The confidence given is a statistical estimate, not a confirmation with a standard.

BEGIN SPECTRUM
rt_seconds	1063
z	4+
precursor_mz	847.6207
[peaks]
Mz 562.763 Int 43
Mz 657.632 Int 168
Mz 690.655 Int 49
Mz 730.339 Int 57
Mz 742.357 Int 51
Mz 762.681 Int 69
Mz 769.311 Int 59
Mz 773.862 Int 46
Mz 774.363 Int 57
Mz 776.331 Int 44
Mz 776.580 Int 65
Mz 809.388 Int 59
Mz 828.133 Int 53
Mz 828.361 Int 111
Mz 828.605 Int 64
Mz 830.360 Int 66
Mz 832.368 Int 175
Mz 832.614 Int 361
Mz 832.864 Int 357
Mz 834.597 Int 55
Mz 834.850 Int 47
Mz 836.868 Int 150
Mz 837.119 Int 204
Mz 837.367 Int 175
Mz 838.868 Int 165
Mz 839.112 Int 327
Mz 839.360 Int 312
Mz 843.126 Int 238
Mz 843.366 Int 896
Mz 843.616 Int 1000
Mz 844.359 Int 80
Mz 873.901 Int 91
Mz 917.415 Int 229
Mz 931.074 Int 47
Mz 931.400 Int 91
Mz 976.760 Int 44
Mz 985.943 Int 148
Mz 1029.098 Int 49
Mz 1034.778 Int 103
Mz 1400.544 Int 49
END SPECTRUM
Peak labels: y7 = 742.357, y11 2+ = 562.763, y14 2+ +PTH = 730.339, y15 2+ +S = 773.862, y16 2+ +A = 809.388, y17 2+ +E = 873.901, y18 2+ +S = 917.415, y19 2+ +H = 985.943, y19 3+ = 657.632, y20 3+ +V = 690.655, y22 3+ +SE = 762.681, y27 3+ = 931.074, y28 3+ +H = 976.760, y30 3+ +SS = 1034.778, y30 4+ = 776.331, b13-NH3 = 1400.544, b14-NH3 2+ = 769.311, precursor-H2O 4+ = 843.126, precursor-NH3 4+ = 843.366, y15 2+ isotope = 774.363, y30 4+ isotope = 776.580, precursor-NH3 4+ isotope = 843.616
Candidate: QR(cit)SSHSESSDSEVHSEASPTHSGHTHSQAGSR - 65%; or QRSSHSESSDSEVHSEASPTHSGHTHSQAGSR as its M+1 isotope - 10%; or Q(deam)RSSHSESSDSEVHSEASPTHSGHTHSQAGSR - 10%; or something unlisted - 15%
Protein: Filaggrin-2 (FLG2, Q5D862); Position in protein: 2176-2207; Precursor neutral mass: 3386.454 Da

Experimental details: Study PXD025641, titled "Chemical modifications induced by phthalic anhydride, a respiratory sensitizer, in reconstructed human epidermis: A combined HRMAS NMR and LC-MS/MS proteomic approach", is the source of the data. The sample was sourced from Homo sapiens. Sample details: material: reconstructed human epidermis. Proteolytic enzyme: trypsin. Instrument: Q Exactive HF.